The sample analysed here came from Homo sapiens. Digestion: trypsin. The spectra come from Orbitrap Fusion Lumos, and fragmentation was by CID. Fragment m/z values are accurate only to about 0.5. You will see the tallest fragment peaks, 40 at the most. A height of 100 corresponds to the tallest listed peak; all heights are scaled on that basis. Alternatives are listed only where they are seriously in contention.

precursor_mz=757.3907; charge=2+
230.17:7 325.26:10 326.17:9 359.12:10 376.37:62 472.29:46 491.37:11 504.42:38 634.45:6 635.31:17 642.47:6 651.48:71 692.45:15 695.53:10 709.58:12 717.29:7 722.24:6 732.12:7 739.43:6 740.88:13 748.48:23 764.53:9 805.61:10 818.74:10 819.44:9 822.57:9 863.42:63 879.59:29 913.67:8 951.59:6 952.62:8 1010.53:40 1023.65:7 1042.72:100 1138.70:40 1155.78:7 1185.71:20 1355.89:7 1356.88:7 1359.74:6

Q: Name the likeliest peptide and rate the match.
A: [TMT6plex]-FC[Carbamidomethyl]NPMMQK[TMT6plex], 98%

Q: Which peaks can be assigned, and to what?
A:
ion	m/z
y1 +K[TMT6plex]	376.37
y2 +Q	504.42
y3 +M	635.31
y5 +PM	863.42
b3 +[TMT6plex]-FC[Carbamidomethyl]N	651.48
b5 +PM	879.59
b6 +M	1010.53
b7 +Q	1138.70
b3-17	634.45